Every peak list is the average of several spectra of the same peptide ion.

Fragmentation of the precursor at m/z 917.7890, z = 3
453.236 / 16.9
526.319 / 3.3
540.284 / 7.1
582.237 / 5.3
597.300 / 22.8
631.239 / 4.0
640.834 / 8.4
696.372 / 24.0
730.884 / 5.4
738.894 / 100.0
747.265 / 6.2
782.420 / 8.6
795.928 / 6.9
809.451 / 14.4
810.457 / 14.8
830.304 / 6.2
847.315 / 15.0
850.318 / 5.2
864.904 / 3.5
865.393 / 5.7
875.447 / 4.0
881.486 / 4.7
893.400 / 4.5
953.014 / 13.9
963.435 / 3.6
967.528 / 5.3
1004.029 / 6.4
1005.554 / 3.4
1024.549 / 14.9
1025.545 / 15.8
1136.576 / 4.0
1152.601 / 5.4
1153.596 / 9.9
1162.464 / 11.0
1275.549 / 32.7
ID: GAWGDGSDTPFAIPVQQGSAIVGFFAR
Chance of being right: 0.90
PTMs: none; Theoretical neutral mass: 2750.3453 Da; Intensity explained: 77%; Bonds covered: 12 of 26
Annotated peaks: 738.89: y14++, 1275.55: b13, 696.37: y6, 597.30: y5, 453.24: internal PVQQ, 1025.55: y10 isotope, 847.32: b9, 1024.55: y10, 810.46: y7 isotope, 809.45: y7, 953.01: y18++, 1162.46: b12, 640.83: y12++, 540.28: y4, 1152.60: y11, 967.53: y9, 631.24: b7

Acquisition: This one is from Zea mays. Fragmentation used: CID.